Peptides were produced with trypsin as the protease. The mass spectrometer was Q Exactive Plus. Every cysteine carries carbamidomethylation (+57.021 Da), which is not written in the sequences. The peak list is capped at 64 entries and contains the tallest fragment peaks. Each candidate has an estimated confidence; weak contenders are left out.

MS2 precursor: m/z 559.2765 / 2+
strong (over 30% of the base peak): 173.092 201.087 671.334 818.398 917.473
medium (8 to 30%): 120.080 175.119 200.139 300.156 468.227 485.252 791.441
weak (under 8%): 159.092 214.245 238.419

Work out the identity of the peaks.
[(120.080, "imm F"), (159.092, "imm W"), (173.092, "a(2)"), (175.119, "y(1)"), (201.087, "b(2)"), (300.156, "b(3)"), (468.227, "y(3)-NH3"), (485.252, "y(3)"), (671.334, "y(4)"), (818.398, "y(5)"), (917.473, "y(6)")]

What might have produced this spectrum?
AEVFWYFR
Chance of being right: 99%

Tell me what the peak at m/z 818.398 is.
mz=818.398; ion=y(5); description=the last 5 residues (FWYFR), charge 1+

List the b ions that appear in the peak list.
b2 and b3.